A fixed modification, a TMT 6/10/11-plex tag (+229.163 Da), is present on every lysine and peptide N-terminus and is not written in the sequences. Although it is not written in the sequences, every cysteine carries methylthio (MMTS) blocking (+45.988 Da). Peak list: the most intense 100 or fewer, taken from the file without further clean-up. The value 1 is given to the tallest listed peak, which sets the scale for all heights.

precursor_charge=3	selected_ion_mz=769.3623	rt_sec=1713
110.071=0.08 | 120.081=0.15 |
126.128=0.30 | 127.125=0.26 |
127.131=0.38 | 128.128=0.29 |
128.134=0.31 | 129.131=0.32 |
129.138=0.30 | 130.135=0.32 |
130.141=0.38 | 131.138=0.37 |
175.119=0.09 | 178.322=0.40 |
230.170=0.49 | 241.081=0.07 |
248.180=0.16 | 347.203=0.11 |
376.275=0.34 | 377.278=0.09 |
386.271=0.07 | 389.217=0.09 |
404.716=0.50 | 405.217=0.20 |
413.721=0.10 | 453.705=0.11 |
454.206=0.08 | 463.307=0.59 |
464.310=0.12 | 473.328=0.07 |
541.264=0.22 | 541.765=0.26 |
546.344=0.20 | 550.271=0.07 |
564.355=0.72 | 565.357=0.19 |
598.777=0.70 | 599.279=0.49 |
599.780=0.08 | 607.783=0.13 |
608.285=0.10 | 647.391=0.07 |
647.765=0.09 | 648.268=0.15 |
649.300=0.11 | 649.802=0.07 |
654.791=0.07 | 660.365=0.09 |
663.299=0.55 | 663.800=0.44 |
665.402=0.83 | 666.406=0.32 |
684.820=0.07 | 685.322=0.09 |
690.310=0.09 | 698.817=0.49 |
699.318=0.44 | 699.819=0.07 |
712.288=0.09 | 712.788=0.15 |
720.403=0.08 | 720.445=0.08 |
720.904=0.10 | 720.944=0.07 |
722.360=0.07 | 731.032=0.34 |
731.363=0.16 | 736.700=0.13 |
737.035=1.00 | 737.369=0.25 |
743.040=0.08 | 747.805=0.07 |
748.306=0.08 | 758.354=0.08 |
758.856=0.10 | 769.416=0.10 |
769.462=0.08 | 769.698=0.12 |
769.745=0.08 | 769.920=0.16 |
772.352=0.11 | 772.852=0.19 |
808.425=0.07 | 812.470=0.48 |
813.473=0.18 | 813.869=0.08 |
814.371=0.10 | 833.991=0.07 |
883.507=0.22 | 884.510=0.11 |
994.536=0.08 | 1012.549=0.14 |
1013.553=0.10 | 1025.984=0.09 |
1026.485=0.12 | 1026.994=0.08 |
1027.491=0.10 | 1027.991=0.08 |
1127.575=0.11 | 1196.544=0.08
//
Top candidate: RTHS[Phospho]DASDDEAFTTSK
Conf.: highly likely
Runners-up: nothing close
Formula: C87[13C]8H151N24[15N]2O38P | Theoretical neutral mass: 2305.0629 Da | Precursor error: +0.9 ppm | Matched intensity: 73% | Backbone bonds with an ion: 11 of 15 | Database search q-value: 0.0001 | Organism: Mus musculus | Neutral mass: 2305.065 Da | Order not shown by the fragments: T2-S4, A6-D8
Peaks accounted for: 665.402 -> y4, 564.355 -> y3, 598.777 -> b9-98(2+), 463.307 -> y2, 663.299 -> b10-98(2+), 404.716 -> b5-98(2+), 599.279 -> b9-98(2+)+i, 698.817 -> b11-98(2+), 230.170 -> cleaved tag, 812.470 -> y5, 663.800 -> b10-98(2+)+i, 699.318 -> b11-98(2+)+i, 130.141 -> tag reporter, 127.131 -> tag reporter, 131.138 -> tag reporter, 376.275 -> y1, 129.131 -> tag reporter, 666.406 -> y4+i, 130.135 -> tag reporter, 128.134 -> tag reporter, 129.138 -> tag reporter, 126.128 -> tag reporter, 128.128 -> tag reporter, 127.125 -> tag reporter, 541.765 -> b8-98(2+)+i, 541.264 -> b8-98(2+), 883.507 -> y6, 546.344 -> y3-18, 405.217 -> b5-98(2+)+i, 772.852 -> b12-98(2+)+i, 565.357 -> y3+i, 813.473 -> y5+i, 120.081 -> imm. F, 712.788 -> b10(2+)+i, 1012.549 -> y7, 736.700 -> precursor-98(3+), 464.310 -> y2+i, 1127.575 -> y8, 772.352 -> b12-98(2+), 347.203 -> b4-98(2+), 453.705 -> b5(2+), 884.510 -> y6+i, 758.856 -> y12(2+)+i, 1013.553 -> y7+i, 377.278 -> y1+i, 647.765 -> b9(2+), 712.288 -> b10(2+), 758.354 -> y12(2+), 1196.544 -> b9-98, 994.536 -> y7-18, 748.306 -> b11(2+)+i, 110.071 -> imm. H, 454.206 -> b5(2+)+i, 599.780 -> b9-98(2+)+2i, 647.391 -> y4-18, 808.425 -> b5-98, 386.271 -> b1, 747.805 -> b11(2+), 699.819 -> b11-98(2+)+2i

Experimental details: This sample is of Mus musculus origin. Experimental condition: strain: C57BL/6J; material: quadriceps muscle; extract: TiO2 phosphopeptide enrichment (acetyl-lysine flow-through); sex: male; mixed groups: young, aged, aged + Corylin, pooled reference. The peptides result from digestion with trypsin. Mass spectrometer: Orbitrap Fusion Lumos.